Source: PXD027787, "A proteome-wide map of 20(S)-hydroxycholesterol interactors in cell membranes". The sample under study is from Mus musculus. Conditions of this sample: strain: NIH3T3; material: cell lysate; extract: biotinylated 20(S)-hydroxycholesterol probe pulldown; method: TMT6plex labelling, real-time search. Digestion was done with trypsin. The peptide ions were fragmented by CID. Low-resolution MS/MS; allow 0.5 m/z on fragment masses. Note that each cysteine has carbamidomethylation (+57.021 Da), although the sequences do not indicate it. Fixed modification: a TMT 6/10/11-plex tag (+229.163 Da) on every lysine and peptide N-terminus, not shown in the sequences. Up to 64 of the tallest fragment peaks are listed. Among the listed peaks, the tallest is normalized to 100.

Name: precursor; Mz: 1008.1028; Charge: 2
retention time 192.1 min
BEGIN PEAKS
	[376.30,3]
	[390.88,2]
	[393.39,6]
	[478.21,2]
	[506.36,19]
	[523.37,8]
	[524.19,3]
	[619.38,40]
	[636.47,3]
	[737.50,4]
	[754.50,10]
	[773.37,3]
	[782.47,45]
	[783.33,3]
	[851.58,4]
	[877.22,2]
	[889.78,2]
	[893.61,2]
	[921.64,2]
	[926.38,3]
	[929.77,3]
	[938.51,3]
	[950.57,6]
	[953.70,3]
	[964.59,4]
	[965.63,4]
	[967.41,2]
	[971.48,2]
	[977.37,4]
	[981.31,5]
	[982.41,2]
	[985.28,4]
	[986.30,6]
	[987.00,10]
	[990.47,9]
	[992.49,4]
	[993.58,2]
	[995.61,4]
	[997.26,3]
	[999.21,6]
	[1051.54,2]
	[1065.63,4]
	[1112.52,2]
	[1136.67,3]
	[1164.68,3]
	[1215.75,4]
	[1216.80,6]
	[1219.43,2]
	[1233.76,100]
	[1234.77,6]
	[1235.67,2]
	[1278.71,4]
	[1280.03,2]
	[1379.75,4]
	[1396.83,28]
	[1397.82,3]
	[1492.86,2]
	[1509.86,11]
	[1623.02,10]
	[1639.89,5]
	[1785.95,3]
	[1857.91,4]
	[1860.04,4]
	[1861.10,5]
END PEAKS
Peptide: YLLYPATLNTLFK, probability 99%
Modified residues: only the fixed ones; Chemical formula: C93[13C]8H157N17[15N]2O23; Error: +0.1 ppm; Matched intensity: 73%; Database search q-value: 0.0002; Protein: 24-hydroxycholesterol 7-alpha-hydroxylase (Cyp39a1, Q9JKJ9); Measured neutral mass: 2014.191 Da; Residues whose order the peaks leave open: P5-A6
Ion assignments: 1233.76 = y9, 782.47 = b4, 619.38 = b3, 1396.83 = y10, 506.36 = b2, 1509.86 = y11, 1623.02 = y12, 754.50 = a4, 523.37 = y2, 1234.77 = y9 M+1, 393.39 = b1, 999.21 = parent-H2O²⁺, 1216.80 = y9-NH3, 950.57 = b6, 1639.89 = b12, 1065.63 = y7, 964.59 = y6, 737.50 = y4, 1215.75 = y9-H2O, 1278.71 = b9, 1164.68 = b8, 1397.82 = y10 M+1, 376.30 = y1, 783.33 = b4 M+1, 636.47 = y3, 524.19 = y2 M+1, 1051.54 = b7